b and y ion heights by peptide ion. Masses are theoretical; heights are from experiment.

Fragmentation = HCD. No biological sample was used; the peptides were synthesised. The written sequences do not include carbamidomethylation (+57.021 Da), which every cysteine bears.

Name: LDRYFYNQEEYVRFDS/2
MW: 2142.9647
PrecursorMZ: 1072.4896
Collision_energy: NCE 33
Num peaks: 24
229.118 21 b2
368.145 6 y3
385.219 19 b3
524.246 6 y4
615.283 4 b9^2+
623.315 8 y5
695.351 6 b5
786.378 19 y6
858.414 8 b6
888.921 26 b13^2+
915.421 17 y7
958.434 87 y14^2+
962.455 6 b14^2+
972.457 11 b7
1019.968 100 b15^2+
1044.463 8 y8
1172.522 6 y9
1229.559 15 b9
1286.565 15 y10
1358.601 21 b10
1449.628 11 y11
1521.664 8 b11
1596.697 13 y12
1759.760 8 y13

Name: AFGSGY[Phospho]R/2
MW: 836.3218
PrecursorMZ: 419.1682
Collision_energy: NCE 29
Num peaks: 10
175.119 5 y1
219.113 10 b2
276.134 2 b3
281.605 2 y4^2+
383.650 2 y6^2+
418.149 1 y2
475.170 9 y3
562.202 17 y4
619.224 100 y5
766.292 3 y6

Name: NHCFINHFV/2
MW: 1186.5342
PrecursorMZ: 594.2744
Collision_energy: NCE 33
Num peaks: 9
252.109 100 b2
265.155 41 y2
402.214 26 y3
412.140 32 b3
462.201 31 b7^2+
559.208 22 b4
672.292 52 b5
786.335 67 b6
936.440 22 y7

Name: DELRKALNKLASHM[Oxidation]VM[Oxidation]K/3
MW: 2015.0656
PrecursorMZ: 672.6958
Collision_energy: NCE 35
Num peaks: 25
147.113 94 y1
245.077 31 b2
294.148 37 y2
357.201 6 b6^2+
382.675 3 y6^2+
393.217 16 y3
418.194 6 y7^2+
514.262 16 b4
534.812 100 b9^2+
538.783 8 y9^2+
540.252 13 y4
591.354 84 b10^2+
626.872 34 b11^2+
642.357 15 b5
670.388 11 b12^2+
713.394 15 b6
738.918 26 b13^2+
764.343 11 y6
812.435 15 b14^2+
826.478 34 b7
835.380 34 y7
861.970 8 b15^2+
940.521 34 b8
948.464 16 y8
1068.616 15 b9

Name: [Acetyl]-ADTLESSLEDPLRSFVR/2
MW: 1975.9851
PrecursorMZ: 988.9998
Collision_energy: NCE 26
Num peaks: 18
175.119 19 y1
274.187 2 y2
330.130 8 b3
443.214 19 b4
495.280 15 y8^2+
508.288 6 y4
572.256 23 b5
659.288 10 b6
659.859 5 y11^2+
703.375 35 y12^2+
746.320 2 b7
767.897 2 y13^2+
824.439 3 y14^2+
859.404 3 b8
874.526 97 y7
874.963 100 y15^2+
932.476 3 y16^2+
1469.712 2 b13

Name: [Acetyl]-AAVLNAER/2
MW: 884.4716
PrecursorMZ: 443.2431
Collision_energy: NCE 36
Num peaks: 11
175.119 42 y1
185.092 37 b2
284.160 18 b3
301.666 1 y5^2+
304.162 5 y2
375.199 10 y3
397.245 1 b4
489.242 51 y4
602.326 100 y5
701.394 19 y6
772.431 8 y7

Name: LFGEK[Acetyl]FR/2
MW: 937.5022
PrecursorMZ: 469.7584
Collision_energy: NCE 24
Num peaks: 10
175.119 2 y1
261.160 17 b2
318.181 2 b3
322.187 3 y2
339.682 2 y5^2+
413.216 19 y6^2+
492.293 6 y3
621.336 4 y4
678.357 100 y5
825.425 22 y6

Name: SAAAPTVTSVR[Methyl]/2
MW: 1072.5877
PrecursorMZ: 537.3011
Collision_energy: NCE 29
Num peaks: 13
159.076 13 b2
189.135 4 y1
230.114 48 b3
301.151 13 b4
375.235 2 y3
387.229 41 y7^2+
422.748 5 y8^2+
476.283 8 y4
575.351 7 y5
676.399 9 y6
773.452 100 y7
844.489 10 y8
915.526 9 y9

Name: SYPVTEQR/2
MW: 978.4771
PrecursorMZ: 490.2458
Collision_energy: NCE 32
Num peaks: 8
175.119 7 y1
251.103 8 b2
303.178 19 y2
365.198 57 y6^2+
432.220 6 y3
533.268 93 y4
632.336 42 y5
729.389 100 y6

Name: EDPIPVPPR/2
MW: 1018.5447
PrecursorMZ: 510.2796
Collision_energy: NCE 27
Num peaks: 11
175.119 1 y1
245.077 5 b2
283.176 17 y5^2+
342.130 13 b3
369.224 14 y3
388.245 5 y7^2+
455.214 6 b4
468.293 1 y4
565.346 100 y5
678.430 2 y6
775.482 7 y7